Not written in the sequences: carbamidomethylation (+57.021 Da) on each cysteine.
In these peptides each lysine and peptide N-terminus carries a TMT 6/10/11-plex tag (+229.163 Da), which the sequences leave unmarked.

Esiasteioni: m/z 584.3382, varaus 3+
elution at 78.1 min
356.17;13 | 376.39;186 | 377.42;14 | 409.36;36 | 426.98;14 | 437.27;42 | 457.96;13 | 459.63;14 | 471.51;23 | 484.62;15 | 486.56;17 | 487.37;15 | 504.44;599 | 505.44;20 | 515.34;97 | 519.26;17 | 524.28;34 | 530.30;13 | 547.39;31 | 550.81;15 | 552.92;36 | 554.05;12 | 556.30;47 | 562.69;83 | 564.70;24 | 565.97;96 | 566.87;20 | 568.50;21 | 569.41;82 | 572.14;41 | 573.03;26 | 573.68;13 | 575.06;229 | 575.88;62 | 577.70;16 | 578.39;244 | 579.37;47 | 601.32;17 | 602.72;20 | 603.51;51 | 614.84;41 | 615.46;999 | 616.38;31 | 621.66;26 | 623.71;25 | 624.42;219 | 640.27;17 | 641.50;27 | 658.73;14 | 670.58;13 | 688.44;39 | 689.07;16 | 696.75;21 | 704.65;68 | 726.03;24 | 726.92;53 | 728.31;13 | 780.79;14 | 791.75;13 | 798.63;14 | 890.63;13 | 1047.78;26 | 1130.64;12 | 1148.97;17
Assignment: QEAQFTLTVQK (99%)
PTMs: only the fixed ones; Elemental formula: C73[13C]8H133N17[15N]2O23; Theoretical neutral mass: 1750.0031 Da; Error: -5.9 ppm; Share of listed intensity explained: 63%; Backbone bonds with an ion: 5 of 10; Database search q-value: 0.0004; Protein match: Titin (Ttn, A2ASS6); Observed mass: 1749.993 Da; Order not fixed by the main ion series: Q1-T6
Peak annotations: y_1 376.39, y_1 iso1 377.42, y_5^2 409.36, y_2 504.44, y_2 iso1 505.44, b_7-18^2 515.34, b_8-18^2 565.97, b_8^2 575.06, precursor-18^3 578.39, y_3 603.51, b_9-18^2 615.46, y_4 704.65

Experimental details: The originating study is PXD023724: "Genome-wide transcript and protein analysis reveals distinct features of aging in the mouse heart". The sample was sourced from Mus musculus. Experimental condition: strain: Diversity Outbred; material: heart; mixed in run: 10 mice of ages 6, 12 and 18 months, both sexes. Digest: trypsin. Note that the data were acquired on Orbitrap Fusion with CID fragmentation. Low-resolution MS/MS; allow 0.5 m/z on fragment masses.